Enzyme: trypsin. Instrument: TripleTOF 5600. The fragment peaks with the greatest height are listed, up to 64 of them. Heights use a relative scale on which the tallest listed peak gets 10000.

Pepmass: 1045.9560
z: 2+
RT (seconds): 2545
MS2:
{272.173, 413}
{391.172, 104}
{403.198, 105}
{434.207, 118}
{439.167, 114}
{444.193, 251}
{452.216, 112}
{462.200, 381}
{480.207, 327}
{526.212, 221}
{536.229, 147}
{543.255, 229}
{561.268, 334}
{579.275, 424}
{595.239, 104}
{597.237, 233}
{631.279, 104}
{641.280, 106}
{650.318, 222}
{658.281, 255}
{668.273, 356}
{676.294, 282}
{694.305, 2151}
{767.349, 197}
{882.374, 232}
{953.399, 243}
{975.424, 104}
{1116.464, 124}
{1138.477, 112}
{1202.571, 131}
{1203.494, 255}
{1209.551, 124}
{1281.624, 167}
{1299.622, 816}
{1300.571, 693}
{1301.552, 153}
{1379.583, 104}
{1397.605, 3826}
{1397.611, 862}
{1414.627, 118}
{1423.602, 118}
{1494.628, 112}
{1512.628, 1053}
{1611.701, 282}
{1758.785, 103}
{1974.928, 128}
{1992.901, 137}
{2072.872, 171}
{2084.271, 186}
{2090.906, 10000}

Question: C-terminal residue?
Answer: R, arginine.

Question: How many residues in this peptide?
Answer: 20 residues long.

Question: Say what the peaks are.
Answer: prec = 2090.906, b7 = 694.305, y14 = 1512.628, y13 = 1397.611, y13-H3PO4 = 1299.622, y12 = 1300.571, b6 = 579.275, y2 = 272.173, b5-H2O = 462.200, y6 = 668.273, b6-H2O = 561.268, b5 = 480.207, b7-H2O = 676.294, y15 = 1611.701, y11 = 1203.494, y9 = 953.399, y5 = 597.237, y8 = 882.374, y13-H3PO4++ = 650.318, y4 = 526.212, y7 = 767.349, y12-H3PO4 = 1202.571, y10 = 1116.464, b12 = 1209.551, y3 = 439.167, y14-H2O = 1494.628, a5 = 452.216, b10 = 975.424, y13-H2O = 1379.583, y16 = 1758.785

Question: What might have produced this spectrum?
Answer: {"ASSSFVDPPSYADVAASS[Phospho]PR": "98%"}

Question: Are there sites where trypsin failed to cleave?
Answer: Zero missed sites.

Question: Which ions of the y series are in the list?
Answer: y2, y3, y4, y5, y6, y7, y8, y9, y10, y11, y12, y13, y14, y15 and y16.

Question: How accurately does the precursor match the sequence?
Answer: The error is -0.9 ppm relative to the theoretical m/z of 1045.9570.

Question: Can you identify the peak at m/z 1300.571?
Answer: The peak at m/z 1300.571 comes from y12, that is, the last 12 residues (PSYADVAASSPR), charge 1+.